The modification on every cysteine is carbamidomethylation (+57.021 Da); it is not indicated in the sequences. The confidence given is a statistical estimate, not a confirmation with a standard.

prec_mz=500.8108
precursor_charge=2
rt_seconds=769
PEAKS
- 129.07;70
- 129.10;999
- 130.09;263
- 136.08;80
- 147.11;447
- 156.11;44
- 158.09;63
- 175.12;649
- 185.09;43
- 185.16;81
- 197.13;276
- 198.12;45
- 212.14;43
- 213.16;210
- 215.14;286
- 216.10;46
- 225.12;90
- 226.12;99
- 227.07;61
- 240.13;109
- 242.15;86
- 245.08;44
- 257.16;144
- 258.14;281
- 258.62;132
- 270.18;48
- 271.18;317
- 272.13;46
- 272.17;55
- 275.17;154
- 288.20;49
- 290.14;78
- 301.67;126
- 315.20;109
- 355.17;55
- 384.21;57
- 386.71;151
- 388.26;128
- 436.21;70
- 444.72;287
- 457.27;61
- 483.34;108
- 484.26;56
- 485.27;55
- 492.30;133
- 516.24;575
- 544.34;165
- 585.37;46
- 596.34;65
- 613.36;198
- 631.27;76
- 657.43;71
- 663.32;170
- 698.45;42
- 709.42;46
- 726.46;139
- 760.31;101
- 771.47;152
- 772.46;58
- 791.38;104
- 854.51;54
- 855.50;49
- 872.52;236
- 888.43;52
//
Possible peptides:
  KTNLGVIQK 99%
PTMs: none; Precursor error: -0.6 ppm; Backbone bonds with an ion: 7 of 8; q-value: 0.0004; From protein: Protein-glutamine gamma-glutamyltransferase 4 (Tgm4, Q8BZH1); Residues: 506-514; Species: Mus musculus; Measured neutral mass: 999.607 Da
Peak identities:
y1-H2O: 129.10
y1-NH3: 130.09
y1: 147.11
b2-H2O: 212.14
y2-H2O: 257.16
y2-NH3: 258.14
internal LGV: 270.18
y2: 275.17
y3: 388.26
b4: 457.27
precursor-NH3^2: 492.30
y5: 544.34
a6: 585.37
b6-NH3: 596.34
b6: 613.36
y6: 657.43
a7: 698.45
b7-NH3: 709.42
b7: 726.46
y7: 771.47
b8: 854.51
y8-NH3: 855.50
y8: 872.52

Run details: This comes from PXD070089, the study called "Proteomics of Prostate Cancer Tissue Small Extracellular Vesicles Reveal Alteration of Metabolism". This one is from Mus musculus. Sample details: material: prostate tissue small extracellular vesicles; extract: ultracentrifugation with iodixanol density cushion. Proteins were proteolysed with trypsin. The fragmentation method was HCD, and the measurements were made on Q Exactive HF.